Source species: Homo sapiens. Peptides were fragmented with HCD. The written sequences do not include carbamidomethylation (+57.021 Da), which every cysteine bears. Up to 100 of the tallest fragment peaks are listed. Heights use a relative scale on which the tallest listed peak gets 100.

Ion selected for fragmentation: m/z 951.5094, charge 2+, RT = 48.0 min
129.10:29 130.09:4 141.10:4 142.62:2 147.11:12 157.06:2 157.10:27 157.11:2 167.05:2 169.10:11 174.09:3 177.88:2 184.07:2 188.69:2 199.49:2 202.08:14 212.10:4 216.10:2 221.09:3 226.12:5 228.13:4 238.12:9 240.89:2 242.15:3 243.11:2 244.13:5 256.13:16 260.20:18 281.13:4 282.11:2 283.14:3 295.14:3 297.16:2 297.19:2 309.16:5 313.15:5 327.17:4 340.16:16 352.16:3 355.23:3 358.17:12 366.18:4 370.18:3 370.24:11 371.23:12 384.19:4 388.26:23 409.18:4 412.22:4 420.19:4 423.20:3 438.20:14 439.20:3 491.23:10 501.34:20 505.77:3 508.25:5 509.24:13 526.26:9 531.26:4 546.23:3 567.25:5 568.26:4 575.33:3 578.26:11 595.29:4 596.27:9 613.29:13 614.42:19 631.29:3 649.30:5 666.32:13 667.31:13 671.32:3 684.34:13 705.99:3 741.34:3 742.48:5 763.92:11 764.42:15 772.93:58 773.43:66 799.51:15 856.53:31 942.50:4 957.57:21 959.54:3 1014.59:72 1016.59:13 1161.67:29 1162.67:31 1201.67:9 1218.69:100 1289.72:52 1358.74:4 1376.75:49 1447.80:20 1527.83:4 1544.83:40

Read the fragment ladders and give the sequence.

Converting the precursor at m/z 951.5094 (2+) to neutral mass gives 1901.004 Da.

From a start of water plus a proton (19.018), the y ions read from the C-terminal end:
y1 147.11: +128.09 = K
y2 260.20: +113.09 = L/I
y3 388.26: +128.06 = Q
y4 501.34: +113.08 = L/I
y5 614.42: +113.08 = L/I
y6 742.48: +128.06 = Q
y7 799.51: +57.03 = G
y8 856.53: +57.02 = G
y9 957.57: +101.04 = T
y10 1014.59: +57.02 = G
y11 1161.67: +147.08 = F
y12 1218.69: +57.02 = G
y13 1289.72: +71.03 = A
y14 1376.75: +87.03 = S
y15 1447.80: +71.05 = A
Spacing between the final y ion and MH+: 454.21 = a gap of unknown composition

b ladder as read from the N-terminus, with a proton (1.007) as the base:
b 157.10: +156.09 = possibly R, or G + V
b 244.13: +87.03 = S
b 358.17: +114.04 = N
b 526.26: +168.09 = possibly A + P
b 613.29: +87.03 = S
b 684.34: +71.05 = A
b 741.34: +57.00 = G

Across the two ladders, b 358.17 to the complement of y 1447.80: 97.05 = P

What the steps support is <gap 156.09>SNPASAGFGTGGQLLQLK; they leave the rest open. Any L could be I.

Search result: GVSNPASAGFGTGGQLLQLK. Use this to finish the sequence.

The gap of 156.09 is GV, calculated 156.090.
Total: 1901.001 Da calculated, 1901.004 Da from the precursor.

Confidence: very strong, 99%
Assigned peaks: 129.10 a2+ | 130.09 y1-NH3+ | 141.10 int. PA-CO | 147.11 y1+ | 157.10 b2+ | 169.10 int. PA | 174.09 int. SN-CO | 184.07 int. SN-H2O | 202.08 int. SN | 212.10 int. NP | 216.10 int. SAG | 226.12 b3-H2O+ | 238.12 int. PAS-H2O | 242.15 int. QL | 243.11 int. GGQ | 244.13 b3+ | 256.13 int. PAS | 260.20 y2+ | 283.14 int. NPA | 327.17 int. PASA | 340.16 b4-H2O+ | 355.23 int. QLL | 358.17 b4+ | 370.18 int. SNPA | 370.24 y3-H2O+ | 371.23 y3-NH3+ | 384.19 int. PASAG | 388.26 y3+ | 438.20 b5-NH3+ | 501.34 y4+ | 508.25 b6-H2O+ | 509.24 b6-NH3+ | 526.26 b6+ | 531.26 int. PASAGF | 595.29 b7-H2O+ | 596.27 b7-NH3+ | 613.29 b7+ | 614.42 y5+ | 666.32 b8-H2O+ | 667.31 b8-NH3+ | 684.34 b8+ | 741.34 b9+ | 742.48 y6+ | 763.92 y16-H2O++ | 764.42 y16-H2O++ iso1 | 772.93 y16++ | 773.43 y16++ iso1 | 799.51 y7+ | 856.53 y8+ | 942.50 precursor-H2O++ | 957.57 y9+ | 1014.59 y10+ | 1161.67 y11+ | 1162.67 y11+ iso1 | 1201.67 y12-NH3+ | 1218.69 y12+ | 1289.72 y13+ | 1358.74 y14-H2O+ | 1376.75 y14+ | 1447.80 y15+ | 1527.83 y16-NH3+ | 1544.83 y16+